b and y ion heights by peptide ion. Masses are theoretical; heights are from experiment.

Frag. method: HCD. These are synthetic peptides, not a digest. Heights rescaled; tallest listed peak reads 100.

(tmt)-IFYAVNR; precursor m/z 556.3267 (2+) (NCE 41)
175.12 <100> y1
289.16 <16> y2
343.25 <71> b1
388.23 <8> y3
459.27 <14> y4
490.32 <83> b2
622.33 <18> y5
653.39 <96> b3
724.42 <83> b4
769.40 <40> y6
823.49 <10> b5

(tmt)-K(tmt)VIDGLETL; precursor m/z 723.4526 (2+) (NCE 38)
132.10 <8> y1
233.15 <17> y2
457.81 <100> b4^2+
486.32 <55> b5^2+
542.86 <46> b6^2+
587.43 <10> b1
607.38 <89> b7^2+
657.91 <25> b8^2+
686.50 <7> b2
799.58 <3> b3
914.61 <10> b4
971.63 <9> b5
1084.71 <7> b6
1213.76 <6> b7

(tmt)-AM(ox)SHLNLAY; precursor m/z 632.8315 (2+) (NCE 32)
182.08 <2> y1
253.12 <2> y2
336.67 <26> b4^2+
393.21 <15> b5^2+
448.24 <1> b2
450.23 <100> b6^2+
506.78 <31> b7^2+
535.27 <4> b3
542.29 <10> b8^2+
672.33 <16> b4
785.42 <5> b5
899.46 <3> b6

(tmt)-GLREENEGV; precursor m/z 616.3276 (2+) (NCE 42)
118.09 <61> y1
175.11 <64> y2
287.19 <45> b1
343.21 <34> b4^2+
400.28 <84> b2
407.73 <97> b5^2+
464.76 <69> b6^2+
529.28 <100> b7^2+
556.38 <8> b3
557.79 <75> b8^2+
685.42 <8> b4
814.46 <25> b5
832.38 <11> y7
928.50 <20> b6
945.46 <11> y8

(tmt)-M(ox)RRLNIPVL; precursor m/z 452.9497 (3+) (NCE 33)
132.10 <100> y1
231.17 <4> y2
328.22 <20> y3
412.77 <4> y7^2+
458.77 <44> b5^2+
490.82 <8> y8^2+
515.31 <96> b6^2+
563.84 <20> b7^2+
613.37 <80> b8^2+

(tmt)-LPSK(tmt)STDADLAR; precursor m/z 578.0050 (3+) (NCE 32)
175.12 <20> y1
343.25 <25> b1
359.24 <35> y3
545.30 <25> y5
594.36 <35> b7^2+
687.39 <90> b9^2+
695.38 <100> y11^2+
743.93 <15> b10^2+
779.45 <20> b11^2+